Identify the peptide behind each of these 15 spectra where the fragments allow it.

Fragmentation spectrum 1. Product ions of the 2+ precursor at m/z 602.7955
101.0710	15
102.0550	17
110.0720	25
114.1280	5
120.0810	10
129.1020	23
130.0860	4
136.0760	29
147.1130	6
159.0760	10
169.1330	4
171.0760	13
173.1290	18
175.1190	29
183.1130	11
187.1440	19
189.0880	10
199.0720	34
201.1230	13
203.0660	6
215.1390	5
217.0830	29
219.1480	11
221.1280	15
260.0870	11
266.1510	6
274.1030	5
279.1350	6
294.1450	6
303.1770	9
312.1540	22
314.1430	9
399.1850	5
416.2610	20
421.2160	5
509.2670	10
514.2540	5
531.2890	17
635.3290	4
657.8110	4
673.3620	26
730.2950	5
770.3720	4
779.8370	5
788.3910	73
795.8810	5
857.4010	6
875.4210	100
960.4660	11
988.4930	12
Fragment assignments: y_1 +R = 175.1190 | y_2 +Q = 303.1770 | y_3 +L = 416.2610 | y_4 +D = 531.2890 | y_6 +AA = 673.3620 | y_7 +N(+0.98) = 788.3910 | y_8 +S = 875.4210 | b_2 +ES = 217.0830 | y_7-H2O = 770.3720 | b_2-H2O = 199.0720 | b_3-H2O = 312.1540 | b_4-H2O = 399.1850 | a_1 = 102.0550 | a_2 = 189.0880 | int(SL-CO) = 173.1290 | int(SL-H2O) = 183.1130 | int(SL) = 201.1230 | int(SN(+0.98)) = 203.0660 | int(SN(+0.98)A) = 274.1030 | imm Q = 101.0710
Best match: ESLSN(+0.98)AADLQR [confident]
Modifications: deamidation on N5
Share of listed intensity explained: 62%
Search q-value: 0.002
Protein: Spectrin alpha chain, erythrocytic 1 (Spta1, P08032)
Organism: Mus musculus
Residues the ladder does not order: E1-S2

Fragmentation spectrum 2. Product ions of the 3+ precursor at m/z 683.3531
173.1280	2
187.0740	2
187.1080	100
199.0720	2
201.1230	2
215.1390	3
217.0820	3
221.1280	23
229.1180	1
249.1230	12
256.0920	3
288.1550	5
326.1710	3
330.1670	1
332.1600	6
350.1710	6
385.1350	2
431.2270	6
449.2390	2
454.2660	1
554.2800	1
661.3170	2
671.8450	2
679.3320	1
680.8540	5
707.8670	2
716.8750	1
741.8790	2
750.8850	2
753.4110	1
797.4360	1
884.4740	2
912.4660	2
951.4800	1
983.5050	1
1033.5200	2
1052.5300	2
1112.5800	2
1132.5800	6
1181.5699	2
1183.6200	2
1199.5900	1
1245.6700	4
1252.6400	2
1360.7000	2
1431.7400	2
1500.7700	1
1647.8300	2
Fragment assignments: y_2 +PA = 187.1080 | y_3 +T = 288.1550 | b_2 +TF = 249.1230 | b_3 +T = 350.1710 | b_4 +V = 449.2390 | b_6 +TE = 679.3320 | b_9 +KPE = 1033.5200 | b_10 +V = 1132.5800 | b_11 +I = 1245.6700 | b_12 +D = 1360.7000 | b_12(2+) = 680.8540 | b_13 +A = 1431.7400 | b_3-H2O = 332.1600 | b_4-H2O = 431.2270 | b_6-H2O = 661.3170 | b_12-H2O(2+) = 671.8450 | b_14-H2O = 1500.7700 | b_14-H2O(2+) = 750.8850 | a_2 = 221.1280 | int(TV-CO) = 173.1280 | int(SE-H2O) = 199.0720 | int(TV) = 201.1230 | int(LT) = 215.1390 | int(SE) = 217.0820 | int(EV) = 229.1180 | int(PEV) = 326.1710 | int(VTE) = 330.1670 | int(KPEV) = 454.2660 | int(PEVID) = 554.2800
Best match: TFTVTEKPEVIDASELTPA [confident]
Modifications: none
Share of listed intensity explained: 86%
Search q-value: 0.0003
Protein: Immunoglobulin G-binding protein G (spg, P06654)
Organism: Streptococcus sp.
Residues the ladder does not order: T1-F2, T5-E6, K7-E9, S14-L16, P18-A19

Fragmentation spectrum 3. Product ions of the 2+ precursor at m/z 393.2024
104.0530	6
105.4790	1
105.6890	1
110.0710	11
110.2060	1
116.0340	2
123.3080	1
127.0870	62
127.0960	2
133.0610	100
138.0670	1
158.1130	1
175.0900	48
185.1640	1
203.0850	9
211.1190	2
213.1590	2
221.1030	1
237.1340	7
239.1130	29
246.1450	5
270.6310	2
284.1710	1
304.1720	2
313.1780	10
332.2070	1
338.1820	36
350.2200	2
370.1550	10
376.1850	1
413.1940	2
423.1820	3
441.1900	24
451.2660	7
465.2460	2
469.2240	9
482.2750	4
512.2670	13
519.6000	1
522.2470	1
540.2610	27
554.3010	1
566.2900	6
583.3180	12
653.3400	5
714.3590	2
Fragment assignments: y_1 +N = 133.0610 | y_2 +I = 246.1450 | y_4 +HV = 482.2750 | y_5 +T = 583.3180 | y_6 +M = 714.3590 | b_2 +AM = 203.0850 | b_4 +TH = 441.1900 | b_4(2+) = 221.1030 | b_5 +V = 540.2610 | b_5(2+) = 270.6310 | b_6 +I = 653.3400 | y_1-NH3 = 116.0340 | y_4-NH3 = 465.2460 | y_5-NH3 = 566.2900 | b_4-H2O = 423.1820 | b_5-H2O = 522.2470 | a_2 = 175.0900 | a_4 = 413.1940 | a_5 = 512.2670 | int(VI-CO) = 185.1640 | int(TH-CO) = 211.1190 | int(VI) = 213.1590 | int(HV) = 237.1340 | int(TH) = 239.1130 | int(THV) = 338.1820 | int(HVI) = 350.2200 | int(MTH) = 370.1550 | int(THVI) = 451.2660 | int(MTHV) = 469.2240 | imm M = 104.0530 | imm H = 110.0710
Best match: AMTHVIN [confident]
Modifications: none
Share of listed intensity explained: 82%
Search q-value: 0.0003
Residues the ladder does not order: none

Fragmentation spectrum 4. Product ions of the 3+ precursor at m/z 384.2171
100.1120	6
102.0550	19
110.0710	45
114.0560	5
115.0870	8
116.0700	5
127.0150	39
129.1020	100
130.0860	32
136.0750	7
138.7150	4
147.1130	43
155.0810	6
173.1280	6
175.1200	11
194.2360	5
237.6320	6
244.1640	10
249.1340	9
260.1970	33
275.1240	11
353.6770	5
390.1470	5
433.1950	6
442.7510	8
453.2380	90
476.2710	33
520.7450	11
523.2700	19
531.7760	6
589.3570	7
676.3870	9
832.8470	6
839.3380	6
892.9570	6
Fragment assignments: y_1 +K = 147.1130 | y_2 +L = 260.1970 | y_4 +SE = 476.2710 | y_5 +I = 589.3570 | y_6 +S = 676.3870 | b_4(2+) = 237.6320 | y_1-H2O = 129.1020 | y_1-NH3 = 130.0860 | b_2-NH3 = 249.1340 | int(HHAS) = 433.1950 | imm E = 102.0550 | imm H = 110.0710
Best match: KHHASISELK via the M+1 peak [confident]
Modifications: none
Share of listed intensity explained: 55%
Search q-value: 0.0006
Protein: Protein 4.1 (Epb41, P48193)
Organism: Mus musculus
Residues the ladder does not order: K1-A4, S7-E8

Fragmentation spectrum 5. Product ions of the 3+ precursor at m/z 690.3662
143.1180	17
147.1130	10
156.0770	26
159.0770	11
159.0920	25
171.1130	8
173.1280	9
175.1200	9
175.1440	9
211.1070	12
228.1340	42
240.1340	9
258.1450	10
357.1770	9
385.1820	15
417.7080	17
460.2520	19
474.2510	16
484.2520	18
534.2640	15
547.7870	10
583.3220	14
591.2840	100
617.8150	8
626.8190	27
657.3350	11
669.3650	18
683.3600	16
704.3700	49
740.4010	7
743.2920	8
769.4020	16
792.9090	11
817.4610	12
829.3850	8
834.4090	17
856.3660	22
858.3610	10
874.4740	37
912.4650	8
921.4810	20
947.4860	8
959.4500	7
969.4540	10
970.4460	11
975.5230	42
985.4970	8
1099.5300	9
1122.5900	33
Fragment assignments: y_1 +R = 175.1200 | y_5 = 534.2640 | y_6 +G = 591.2840 | y_7 +I = 704.3700 | y_8 +L = 817.4610 | y_9 +G = 874.4740 | y_10 +T = 975.5230 | y_11 +F = 1122.5900 | y_15(2+) = 792.9090 | y_17(2+) +EK = 921.4810 | y_18(2+) +Q = 985.4970 | b_2 +VQ = 228.1340 | b_3 +E = 357.1770 | b_7 = 834.4090 | b_7(2+) = 417.7080 | b_8 +L = 947.4860 | b_8(2+) = 474.2510 | b_9(2+) +F = 547.7870 | b_11(2+) +TG = 626.8190 | b_12(2+) +L = 683.3600 | y_17-H2O(2+) = 912.4650 | b_2-NH3 = 211.1070 | b_11-H2O(2+) = 617.8150 | int(GL-CO) = 143.1180 | int(TG) = 159.0770 | int(GL) = 171.1130 | int(EK-H2O) = 240.1340 | int(EK) = 258.1450
Best match: VQEKPDHLFTGLIGGTSNR [confident]
Modifications: none
Share of listed intensity explained: 67%
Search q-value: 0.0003
Residues the ladder does not order: P5-H7, G15-N18

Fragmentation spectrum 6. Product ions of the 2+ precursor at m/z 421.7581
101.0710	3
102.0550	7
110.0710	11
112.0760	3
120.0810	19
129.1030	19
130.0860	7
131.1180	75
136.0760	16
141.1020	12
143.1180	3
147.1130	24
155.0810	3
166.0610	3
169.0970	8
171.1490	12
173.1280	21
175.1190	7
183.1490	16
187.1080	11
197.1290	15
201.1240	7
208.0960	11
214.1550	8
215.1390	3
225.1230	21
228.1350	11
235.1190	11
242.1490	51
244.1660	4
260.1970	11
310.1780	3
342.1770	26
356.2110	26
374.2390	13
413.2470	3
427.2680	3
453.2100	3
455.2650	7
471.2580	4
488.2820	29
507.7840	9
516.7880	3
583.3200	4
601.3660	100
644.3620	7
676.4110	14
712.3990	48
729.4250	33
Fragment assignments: y_1 +K = 147.1130 | y_2 +L = 260.1970 | y_3 +N = 374.2390 | y_4 +N = 488.2820 | y_5 +I = 601.3660 | y_6 +Q = 729.4250 | b_2 +LQ = 242.1490 | b_5 +INN = 583.3200 | y_1-H2O = 129.1030 | y_1-NH3 = 130.0860 | y_4-NH3 = 471.2580 | y_6-NH3 = 712.3990 | b_2-NH3 = 225.1230 | a_2 = 214.1550 | prec-NH3(2+) = 413.2470 | int(IN) = 228.1350 | int(INN) = 342.1770 | imm Q = 101.0710
Best match: LQINNLK [confident]
Modifications: none
Share of listed intensity explained: 54%
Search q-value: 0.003
Residues the ladder does not order: none

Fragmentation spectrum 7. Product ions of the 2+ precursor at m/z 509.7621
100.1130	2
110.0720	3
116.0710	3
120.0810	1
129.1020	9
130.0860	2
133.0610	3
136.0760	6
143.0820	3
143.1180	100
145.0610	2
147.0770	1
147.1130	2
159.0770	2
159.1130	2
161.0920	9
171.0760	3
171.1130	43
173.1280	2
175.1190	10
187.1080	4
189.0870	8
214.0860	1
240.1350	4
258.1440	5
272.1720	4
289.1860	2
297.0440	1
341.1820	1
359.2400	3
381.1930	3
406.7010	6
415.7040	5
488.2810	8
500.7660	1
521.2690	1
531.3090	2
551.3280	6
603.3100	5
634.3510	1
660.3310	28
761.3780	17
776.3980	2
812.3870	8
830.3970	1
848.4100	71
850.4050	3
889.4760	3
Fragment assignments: y_1 +R = 175.1190 | y_3 +AL = 359.2400 | y_4 +E = 488.2810 | y_5 +D = 603.3100 | y_6 +G = 660.3310 | y_7 +T = 761.3780 | y_7(2+) = 381.1930 | y_8 +S = 848.4100 | b_2 +AV = 171.1130 | b_3 +S = 258.1440 | y_8-H2O = 830.3970 | y_8-H2O(2+) = 415.7040 | b_3-H2O = 240.1350 | b_4-H2O = 341.1820 | a_2 = 143.1180 | int(TG) = 159.0770 | int(VS-CO) = 159.1130 | int(ST-CO) = 161.0920 | int(ST-H2O) = 171.0760 | int(VS) = 187.1080 | int(ST) = 189.0870
Best match: AVSTGDEALR [confident]
Modifications: none
Share of listed intensity explained: 81%
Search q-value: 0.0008
Protein: BTB/POZ domain-containing protein 17 (Btbd17, Q9DB72)
Organism: Mus musculus
Residues the ladder does not order: A1-V2, A8-L9

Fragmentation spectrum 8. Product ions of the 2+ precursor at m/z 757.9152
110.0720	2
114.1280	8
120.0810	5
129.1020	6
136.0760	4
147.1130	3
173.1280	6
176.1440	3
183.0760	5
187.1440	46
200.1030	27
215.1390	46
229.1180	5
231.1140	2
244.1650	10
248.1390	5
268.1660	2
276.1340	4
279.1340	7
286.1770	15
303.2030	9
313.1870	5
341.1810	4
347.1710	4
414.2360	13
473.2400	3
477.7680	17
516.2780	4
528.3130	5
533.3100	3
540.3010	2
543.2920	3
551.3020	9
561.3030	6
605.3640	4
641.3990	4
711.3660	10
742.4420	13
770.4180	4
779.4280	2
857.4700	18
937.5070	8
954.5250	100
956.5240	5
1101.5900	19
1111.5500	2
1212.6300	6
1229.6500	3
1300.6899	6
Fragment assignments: y_1 +K = 147.1130 | y_2 +P = 244.1650 | y_5 +LGN = 528.3130 | y_6 +L = 641.3990 | y_7 +T = 742.4420 | y_8 +N(+0.98) = 857.4700 | y_9 +P = 954.5250 | y_9(2+) = 477.7680 | y_10 +F = 1101.5900 | y_10(2+) = 551.3020 | y_11 +Q = 1229.6500 | y_12 +A = 1300.6899 | b_2 +TL = 215.1390 | b_3 +A = 286.1770 | b_4 +Q = 414.2360 | b_5 +F = 561.3030 | y_1-H2O = 129.1020 | y_3-NH3 = 341.1810 | y_9-NH3 = 937.5070 | y_11-NH3 = 1212.6300 | b_3-H2O = 268.1660 | b_5-H2O = 543.2920 | a_2 = 187.1440 | a_5 = 533.3100 | int(AQ) = 200.1030 | int(QF-CO) = 248.1390 | int(QF) = 276.1340 | int(LAQ) = 313.1870 | int(AQF) = 347.1710 | int(PN(+0.98)TLL) = 540.3010 | imm F = 120.0810
Best match: TLAQFPN(+0.98)TLLGNPK [confident]
Modifications: deamidation on N7
Share of listed intensity explained: 83%
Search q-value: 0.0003
Protein: Potassium voltage-gated channel subfamily A member 1 (Kcna1, P16388)
Organism: Mus musculus
Residues the ladder does not order: T1-L2, L10-N12

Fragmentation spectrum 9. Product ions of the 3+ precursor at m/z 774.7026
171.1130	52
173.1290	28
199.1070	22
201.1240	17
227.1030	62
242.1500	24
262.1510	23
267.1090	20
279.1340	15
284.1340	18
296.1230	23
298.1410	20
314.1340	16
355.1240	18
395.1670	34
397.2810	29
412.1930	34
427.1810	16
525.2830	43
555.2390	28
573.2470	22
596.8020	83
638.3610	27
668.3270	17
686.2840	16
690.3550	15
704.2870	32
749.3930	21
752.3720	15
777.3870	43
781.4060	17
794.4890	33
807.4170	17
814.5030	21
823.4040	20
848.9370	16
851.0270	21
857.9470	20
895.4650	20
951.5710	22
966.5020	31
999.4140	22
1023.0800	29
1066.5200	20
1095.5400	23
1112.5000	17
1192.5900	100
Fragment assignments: y_2 +QH = 284.1340 | y_3 +Q = 412.1930 | y_4 +L = 525.2830 | y_5 +L = 638.3610 | y_7 +EQ = 895.4650 | y_8 +A = 966.5020 | y_9 +E = 1095.5400 | y_10 +P = 1192.5900 | y_10(2+) = 596.8020 | b_2 +AV = 171.1130 | b_3 +A = 242.1500 | b_6 +SED = 573.2470 | b_7 +M = 704.2870 | y_2-NH3 = 267.1090 | y_3-NH3 = 395.1670 | y_6-NH3 = 749.3930 | y_13-H2O(2+) = 752.3720 | b_6-H2O = 555.2390 | b_7-H2O = 686.2840 | b_10-H2O = 999.4140 | b_11-H2O = 1112.5000 | int(SL-CO) = 173.1290 | int(PE-CO) = 199.1070 | int(SL) = 201.1240 | int(PE) = 227.1030 | int(PES-H2O) = 296.1230 | int(PEA) = 298.1410 | int(PES) = 314.1340 | int(PEAE) = 427.1810 | int(PEAEQL) = 668.3270
Best match: AVASEDMPESLPEAEQLLQQH [confident]
Modifications: none
Share of listed intensity explained: 70%
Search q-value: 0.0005
Protein: Spectrin beta chain, erythrocytic (Sptb, P15508)
Organism: Mus musculus
Residues the ladder does not order: A1-V2, S4-D6, P8-L11, E15-Q16, Q20-H21

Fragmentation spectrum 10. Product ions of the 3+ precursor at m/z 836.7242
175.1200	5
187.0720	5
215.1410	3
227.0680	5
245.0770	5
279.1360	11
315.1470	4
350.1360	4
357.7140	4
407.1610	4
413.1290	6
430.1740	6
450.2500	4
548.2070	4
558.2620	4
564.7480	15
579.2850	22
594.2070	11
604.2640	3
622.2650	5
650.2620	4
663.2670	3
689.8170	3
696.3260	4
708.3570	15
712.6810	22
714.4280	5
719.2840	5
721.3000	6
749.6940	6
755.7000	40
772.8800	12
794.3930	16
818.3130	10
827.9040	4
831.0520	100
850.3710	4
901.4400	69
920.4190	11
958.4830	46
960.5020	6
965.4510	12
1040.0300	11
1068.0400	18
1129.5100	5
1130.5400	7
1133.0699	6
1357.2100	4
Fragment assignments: y_1 +R = 175.1200 | y_3 +FQ = 450.2500 | y_4 +E = 579.2850 | y_7 +PEN(+0.98) = 920.4190 | y_9 +PL = 1130.5400 | y_11(2+) +ER = 708.3570 | y_12(2+) +E = 772.8800 | y_14(2+) +KE = 901.4400 | y_17(2+) +GYI = 1068.0400 | b_2 +ED = 245.0770 | b_5 +EGY = 594.2070 | b_11(2+) = 689.8170 | b_16(2+) = 965.4510 | b_2-H2O = 227.0680 | b_4-H2O = 413.1290 | prec-NH3(3+) = 831.0520 | int(EG) = 187.0720 | int(EGY) = 350.1360
Best match: EDEGYIKEEERPLPEN(+0.98)EFQR [confident]
Modifications: deamidation on N16
Share of listed intensity explained: 54%
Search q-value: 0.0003
Protein: Potassium voltage-gated channel subfamily A member 2 (Kcna2, P63141)
Organism: Mus musculus
Residues the ladder does not order: E1-D2, G4-Y5, K7-E8, E10-R11, P12-L13, P14-N16, F18-Q19

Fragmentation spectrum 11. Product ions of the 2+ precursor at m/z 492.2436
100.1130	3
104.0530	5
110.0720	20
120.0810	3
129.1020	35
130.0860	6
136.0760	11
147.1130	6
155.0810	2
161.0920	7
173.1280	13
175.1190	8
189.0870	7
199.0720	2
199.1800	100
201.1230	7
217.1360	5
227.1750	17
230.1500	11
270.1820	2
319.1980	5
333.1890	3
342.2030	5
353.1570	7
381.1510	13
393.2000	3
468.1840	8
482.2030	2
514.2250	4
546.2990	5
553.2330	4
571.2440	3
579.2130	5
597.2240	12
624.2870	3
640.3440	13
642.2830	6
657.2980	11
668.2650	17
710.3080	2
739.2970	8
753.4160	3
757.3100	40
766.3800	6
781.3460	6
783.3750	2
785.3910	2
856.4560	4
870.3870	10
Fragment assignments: y_2 +AA = 161.0920 | y_5 +HSE = 514.2250 | y_6 +G = 571.2440 | y_7 +A = 642.2830 | y_8 +D = 757.3100 | y_9 +I = 870.3870 | b_2 +LI = 227.1750 | b_3 +D = 342.2030 | y_6-H2O = 553.2330 | y_8-H2O = 739.2970 | a_2 = 199.1800 | int(AGHS) = 353.1570 | int(DAGH) = 381.1510 | imm H = 110.0720
Best match: LIDAGHSEAA [confident]
Modifications: none
Share of listed intensity explained: 51%
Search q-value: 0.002
Protein: Spectrin beta chain, erythrocytic (Sptb, P15508)
Organism: Mus musculus
Residues the ladder does not order: H6-E8

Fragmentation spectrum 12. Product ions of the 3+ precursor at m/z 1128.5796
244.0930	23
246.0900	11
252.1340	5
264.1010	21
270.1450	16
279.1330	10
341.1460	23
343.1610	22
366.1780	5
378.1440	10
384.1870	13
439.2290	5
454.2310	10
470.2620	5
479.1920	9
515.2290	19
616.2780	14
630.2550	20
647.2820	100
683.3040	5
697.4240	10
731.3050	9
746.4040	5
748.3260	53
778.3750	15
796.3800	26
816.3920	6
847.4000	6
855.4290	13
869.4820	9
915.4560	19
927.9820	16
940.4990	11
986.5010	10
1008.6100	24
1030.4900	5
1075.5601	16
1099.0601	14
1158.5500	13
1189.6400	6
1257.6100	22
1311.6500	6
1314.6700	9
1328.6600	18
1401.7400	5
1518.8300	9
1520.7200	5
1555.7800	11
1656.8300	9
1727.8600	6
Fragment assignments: y_2 +MN = 264.1010 | y_3 +N = 378.1440 | y_4 +T = 479.1920 | y_6 +PA = 647.2820 | y_7 +T = 748.3260 | y_8 +V = 847.4000 | b_2 +EN = 244.0930 | b_3 +V = 343.1610 | b_6 +PDQ = 683.3040 | b_7 +I = 796.3800 | b_9 +SF = 1030.4900 | b_10 +Q = 1158.5500 | b_11 +V = 1257.6100 | b_12 +A = 1328.6600 | b_15 +GGL = 1555.7800 | b_16 +T = 1656.8300 | b_17 +A = 1727.8600 | y_2-H2O = 246.0900 | y_6-NH3 = 630.2550 | y_7-NH3 = 731.3050 | b_7-H2O = 778.3750 | int(TPA-H2O) = 252.1340 | int(TPA) = 270.1450 | int(PDQ) = 341.1460 | int(PATN) = 384.1870 | int(PDQI) = 454.2310 | int(LENI) = 470.2620 | int(PATNM) = 515.2290
Best match: ENVPDQISFQVAGGLTALENILQVVTPATNMN [confident]
Modifications: none
Share of listed intensity explained: 69%
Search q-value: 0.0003
Protein: S phase cyclin A-associated protein in the ER (Scaper, F8VQ70)
Organism: Mus musculus
Residues the ladder does not order: E1-N2, P4-Q6, S8-F9, G13-L15, L18-V24, P27-A28, M31-N32

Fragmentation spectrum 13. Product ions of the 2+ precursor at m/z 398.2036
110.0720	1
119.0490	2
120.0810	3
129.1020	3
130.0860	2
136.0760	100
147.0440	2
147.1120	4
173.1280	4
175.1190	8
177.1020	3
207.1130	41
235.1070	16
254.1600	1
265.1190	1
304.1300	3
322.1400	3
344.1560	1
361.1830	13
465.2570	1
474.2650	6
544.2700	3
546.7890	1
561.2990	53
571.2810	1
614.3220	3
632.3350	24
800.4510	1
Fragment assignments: y_1 +R = 175.1190 | y_3 +GE = 361.1830 | y_4 +L = 474.2650 | y_5 +S = 561.2990 | y_6 +A = 632.3350 | b_2 +YA = 235.1070 | b_3 +S = 322.1400 | y_3-NH3 = 344.1560 | y_5-NH3 = 544.2700 | y_6-H2O = 614.3220 | b_3-H2O = 304.1300 | a_2 = 207.1130 | imm Y = 136.0760
Best match: YASLGER [confident]
Modifications: none
Share of listed intensity explained: 90%
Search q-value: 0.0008
Residues the ladder does not order: G5-E6

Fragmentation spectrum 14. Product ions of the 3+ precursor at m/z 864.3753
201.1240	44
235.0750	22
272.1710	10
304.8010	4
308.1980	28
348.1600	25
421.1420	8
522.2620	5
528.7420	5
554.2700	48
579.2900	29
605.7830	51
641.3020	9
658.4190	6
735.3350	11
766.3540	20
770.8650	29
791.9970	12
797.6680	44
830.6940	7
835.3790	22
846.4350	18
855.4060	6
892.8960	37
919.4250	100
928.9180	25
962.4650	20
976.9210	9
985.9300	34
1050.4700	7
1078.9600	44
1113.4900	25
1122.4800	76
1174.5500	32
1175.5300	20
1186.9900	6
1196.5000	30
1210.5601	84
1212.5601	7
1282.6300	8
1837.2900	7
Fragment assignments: y_2 +PR = 272.1710 | y_4 +SY = 522.2620 | y_5 +G = 579.2900 | y_8 +PQD = 919.4250 | y_9(2+) +H = 528.7420 | y_10 +G = 1113.4900 | y_11 +P = 1210.5601 | y_11(2+) = 605.7830 | y_12(2+) +A = 641.3020 | y_14(2+) +ST = 735.3350 | y_15(2+) +A = 770.8650 | y_16(2+) +E = 835.3790 | y_17(2+) +D = 892.8960 | y_19(2+) +N(+0.98)A = 985.9300 | y_21(2+) +GE = 1078.9600 | y_22(2+) +S = 1122.4800 | y_23(3+) +M(+15.99) = 797.6680 | b_2 +TV = 201.1240 | b_3 +M(+15.99) = 348.1600 | y_19-H2O(2+) = 976.9210 | y_23-H2O(2+) = 1186.9900 | int(M(+15.99)S) = 235.0750 | int(M(+15.99)SGE) = 421.1420
Best match: TVM(+15.99)SGEN(+0.98)ADEASTAPGHPQDGSYPR [leaning]

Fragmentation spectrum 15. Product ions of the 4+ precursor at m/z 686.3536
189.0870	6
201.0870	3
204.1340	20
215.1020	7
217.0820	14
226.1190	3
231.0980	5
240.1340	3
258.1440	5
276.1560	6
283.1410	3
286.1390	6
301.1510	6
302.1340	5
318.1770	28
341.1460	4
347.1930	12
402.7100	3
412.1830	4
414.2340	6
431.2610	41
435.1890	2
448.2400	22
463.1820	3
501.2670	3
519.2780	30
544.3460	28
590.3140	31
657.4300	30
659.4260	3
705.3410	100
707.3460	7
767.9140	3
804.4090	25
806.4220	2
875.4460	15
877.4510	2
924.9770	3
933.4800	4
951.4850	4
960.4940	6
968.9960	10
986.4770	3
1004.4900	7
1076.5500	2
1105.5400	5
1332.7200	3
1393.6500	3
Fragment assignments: no ion series assigned
Best match: unassigned

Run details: Source organism: Mus musculus. The protease used was trypsin. The measurements were made on Q Exactive.